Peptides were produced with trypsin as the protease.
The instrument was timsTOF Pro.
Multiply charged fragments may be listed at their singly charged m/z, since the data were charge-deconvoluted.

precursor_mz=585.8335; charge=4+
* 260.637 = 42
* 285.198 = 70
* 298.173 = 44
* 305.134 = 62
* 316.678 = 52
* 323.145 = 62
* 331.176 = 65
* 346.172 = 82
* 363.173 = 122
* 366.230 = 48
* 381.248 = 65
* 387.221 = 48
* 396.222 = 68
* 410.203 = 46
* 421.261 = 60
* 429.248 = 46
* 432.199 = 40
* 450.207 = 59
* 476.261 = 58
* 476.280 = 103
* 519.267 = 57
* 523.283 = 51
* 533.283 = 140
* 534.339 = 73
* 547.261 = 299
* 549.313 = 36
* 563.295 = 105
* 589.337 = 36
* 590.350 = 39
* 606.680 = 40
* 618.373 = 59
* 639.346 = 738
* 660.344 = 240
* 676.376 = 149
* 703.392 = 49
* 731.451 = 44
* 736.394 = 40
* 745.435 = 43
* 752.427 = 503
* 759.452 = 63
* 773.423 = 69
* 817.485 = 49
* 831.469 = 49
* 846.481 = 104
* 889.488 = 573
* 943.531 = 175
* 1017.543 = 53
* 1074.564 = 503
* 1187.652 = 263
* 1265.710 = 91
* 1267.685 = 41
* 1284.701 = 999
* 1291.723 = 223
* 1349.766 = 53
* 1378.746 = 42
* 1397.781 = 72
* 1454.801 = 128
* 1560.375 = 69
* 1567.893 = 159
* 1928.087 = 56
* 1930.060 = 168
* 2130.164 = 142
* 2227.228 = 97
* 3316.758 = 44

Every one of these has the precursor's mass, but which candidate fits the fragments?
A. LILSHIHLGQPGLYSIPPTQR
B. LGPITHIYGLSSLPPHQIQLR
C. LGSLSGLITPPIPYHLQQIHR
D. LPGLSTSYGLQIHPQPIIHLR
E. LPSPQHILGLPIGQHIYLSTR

E, LPSPQHILGLPIGQHIYLSTR.

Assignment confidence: very high, 99%
Fragment assignments:
| m/z | ion |
|---|---|
| 476.280 | y4 |
| 639.346 | y5 |
| 752.427 | y6 |
| 889.488 | y7 |
| 1017.543 | y8 |
| 1074.564 | y9 |
| 1187.652 | y10 |
| 1284.701 | y11 |
| 1397.781 | y12 |
| 1454.801 | y13 |
| 1567.893 | y14 |
| 606.680 | y16+++ |
| 2130.164 | y19 |
| 2227.228 | y20 |
| 298.173 | b3 |
| 523.283 | b5 |
| 660.344 | b6 |
| 773.423 | b7 |
| 387.221 | b7++ |
| 943.531 | b9 |
| 346.172 | y3-NH3 |
| 1267.685 | y11-NH3 |
| 1928.087 | y17-H2O |
| 745.435 | a7 |
| 323.145 | internal-GQH |
| 363.173 | internal-PQH |
| 381.248 | internal-LGLP |
| 396.222 | internal-PIGQ |
| 410.203 | internal-PSPQ |
| 450.207 | internal-SPQH |
| 476.261 | internal-PQHI |
| 533.283 | internal-PIGQH |
| 547.261 | internal-PSPQH |